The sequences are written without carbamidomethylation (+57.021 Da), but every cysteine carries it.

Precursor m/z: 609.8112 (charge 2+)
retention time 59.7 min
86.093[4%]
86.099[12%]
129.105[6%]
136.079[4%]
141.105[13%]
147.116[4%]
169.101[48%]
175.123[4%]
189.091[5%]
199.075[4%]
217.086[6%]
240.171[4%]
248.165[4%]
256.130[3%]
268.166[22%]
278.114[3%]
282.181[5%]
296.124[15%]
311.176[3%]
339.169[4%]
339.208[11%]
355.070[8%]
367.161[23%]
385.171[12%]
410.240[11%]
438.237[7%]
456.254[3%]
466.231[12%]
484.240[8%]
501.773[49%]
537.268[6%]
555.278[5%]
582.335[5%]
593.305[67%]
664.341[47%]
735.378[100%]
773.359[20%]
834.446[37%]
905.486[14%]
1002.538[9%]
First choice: ESPAVAAPAYSR 0.99
Modified residues: none
Calculated monoisotopic mass: 1217.6041 Da
Mass error: +3.1 ppm
Cleavages seen: 6 of 11
From protein: Heat shock protein beta-1 (HSPB1, P04792)
Protein positions: 64-75
Residues whose order the peaks leave open: E1-S2, P8-R12
Labelled peaks:
86.093[4%] "unknown"
86.099[12%] "unknown"
129.105[6%] "unknown"
136.079[4%] "unknown"
141.105[13%] "unknown"
147.116[4%] "unknown"
169.101[48%] "unknown"
175.123[4%] "unknown"
189.091[5%] "unknown"
199.075[4%] "unknown"
217.086[6%] "unknown"
240.171[4%] "unknown"
248.165[4%] "unknown"
256.130[3%] "int. SPA"
268.166[22%] "int. PAV"
278.114[3%] "unknown"
282.181[5%] "unknown"
296.124[15%] "b3-H2O"
311.176[3%] "unknown"
339.169[4%] "unknown"
339.208[11%] "unknown"
355.070[8%] "unknown"
367.161[23%] "b4-H2O"
385.171[12%] "b4"
410.240[11%] "int. PAVAA"
438.237[7%] "unknown"
456.254[3%] "unknown"
466.231[12%] "b5-H2O"
484.240[8%] "b5"
501.773[49%] "y10 2+"
537.268[6%] "b6-H2O"
555.278[5%] "b6"
582.335[5%] "unknown"
593.305[67%] "y5"
664.341[47%] "y6"
735.378[100%] "y7"
773.359[20%] "unknown"
834.446[37%] "y8"
905.486[14%] "y9"
1002.538[9%] "y10"

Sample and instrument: The analysed material came from Homo sapiens. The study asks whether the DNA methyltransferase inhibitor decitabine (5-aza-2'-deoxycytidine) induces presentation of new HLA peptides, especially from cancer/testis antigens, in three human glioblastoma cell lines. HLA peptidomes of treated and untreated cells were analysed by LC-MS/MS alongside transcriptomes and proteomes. Sample conditions: material: glioblastoma cell line cells. Fragmentation | HCD.